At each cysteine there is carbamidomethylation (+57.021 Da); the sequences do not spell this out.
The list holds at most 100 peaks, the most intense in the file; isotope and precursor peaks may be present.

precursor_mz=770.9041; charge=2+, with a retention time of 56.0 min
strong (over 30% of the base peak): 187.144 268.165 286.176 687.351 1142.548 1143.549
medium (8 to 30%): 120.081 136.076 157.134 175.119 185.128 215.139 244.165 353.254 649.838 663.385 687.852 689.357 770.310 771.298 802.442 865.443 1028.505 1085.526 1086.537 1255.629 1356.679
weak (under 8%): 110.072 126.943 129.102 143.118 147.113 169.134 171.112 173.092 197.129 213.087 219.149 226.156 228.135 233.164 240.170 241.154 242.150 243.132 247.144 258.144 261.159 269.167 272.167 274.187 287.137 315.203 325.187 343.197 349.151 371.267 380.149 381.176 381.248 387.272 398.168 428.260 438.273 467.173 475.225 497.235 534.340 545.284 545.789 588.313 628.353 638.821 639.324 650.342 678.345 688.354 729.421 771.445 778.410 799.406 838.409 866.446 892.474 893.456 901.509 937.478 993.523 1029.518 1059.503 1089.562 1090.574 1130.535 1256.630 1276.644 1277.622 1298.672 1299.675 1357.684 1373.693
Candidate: LATIGGYSDEFIVR
How sure: 0.99
Alternative assignments: none close
Mods: none
Molecular formula: C70H109N17O22
Theoretical neutral mass: 1539.7933 Da
Error: +0.2 ppm
Organism: Psylliodes chrysocephalus
Order taken from the database: L1-A2
Annotation: y10 1142.548, y10 isotope 1143.549, b3 286.176, b3-H2O 268.165, TI-CO internal 187.144, b2 185.128, y9 1085.526, y7 865.443, y11 1255.629, TI internal 215.139, immonium Y 136.076, immonium F 120.081, y5 663.385, y1 175.119, y9 isotope 1086.537, y8 1028.505, a2 157.134, y12 1356.679, b4-H2O 381.248, y11 isotope 1256.630, y6 778.410, y4 534.340, TI-H2O internal 197.129, y7 isotope 866.446, IG-CO internal 143.118, y2 274.187, ATIG internal 343.197, AT internal 173.092, y12 isotope 1357.684, b3-H2O isotope 269.167, IG internal 171.112, y3 387.272, b5-H2O 438.273, IGG internal 228.135
Probable second peptide in the scan: LFTQGYQVPPGETYTAIEAPK, 3+, precursor 770.73. Ions: y1 147.113, y2 244.165, b2 261.159, y3 315.203, b7 838.409, y8 892.474, b8 937.478, y9 993.523, y12 1276.644, y13 1373.693

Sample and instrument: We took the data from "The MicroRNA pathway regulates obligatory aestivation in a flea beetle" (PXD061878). The sample was prepared from Psylliodes chrysocephalus. Sample conditions: material: whole body, adult females (pool of 4). For digestion, trypsin was used. The spectra come from Q Exactive, and fragmentation was by HCD.